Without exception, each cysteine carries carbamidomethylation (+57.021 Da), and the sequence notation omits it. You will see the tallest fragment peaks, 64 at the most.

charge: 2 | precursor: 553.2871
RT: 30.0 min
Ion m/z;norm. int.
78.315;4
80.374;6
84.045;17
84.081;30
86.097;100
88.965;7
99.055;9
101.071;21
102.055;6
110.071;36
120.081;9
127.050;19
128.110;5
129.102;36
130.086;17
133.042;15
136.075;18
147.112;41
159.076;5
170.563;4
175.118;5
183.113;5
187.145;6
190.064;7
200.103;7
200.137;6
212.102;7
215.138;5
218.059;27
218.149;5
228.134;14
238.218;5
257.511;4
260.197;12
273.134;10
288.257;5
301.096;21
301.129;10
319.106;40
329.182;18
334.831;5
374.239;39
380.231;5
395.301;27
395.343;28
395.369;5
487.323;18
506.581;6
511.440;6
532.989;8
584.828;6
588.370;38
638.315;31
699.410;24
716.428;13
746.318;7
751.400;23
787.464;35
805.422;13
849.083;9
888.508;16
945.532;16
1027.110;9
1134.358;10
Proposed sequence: CGTAQTINLK
Assignment confidence: very strong, 99%
Close rivals: none
Formula: C45H80N14O16S
Theoretical neutral mass: 1104.5597 Da
Error: -0.1 ppm
Backbone bonds with an ion: 9 of 9
Residues whose order the peaks leave open: none
Matched peaks:
84.05	imm. Q-NH3
84.08	imm. K-NH3
86.10	imm. L/I
101.07	imm. Q
129.10	y_1-H2O
130.09	y_1-NH3
133.04	a_1
147.11	y_1
159.08	int GT
187.15	int TI-CO
190.06	a_2
200.10	int AQ
200.14	int IN-CO
215.14	int TI
218.06	b_2
228.13	int IN
260.20	y_2
301.10	b_3-H2O
319.11	b_3
329.18	int TIN
374.24	y_3
487.32	y_4
588.37	y_5
716.43	y_6
787.46	y_7
888.51	y_8
945.53	y_9

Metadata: Source species: Schistosoma mansoni. Proteolysis: trypsin. Measurements were performed with Q Exactive HF as the instrument.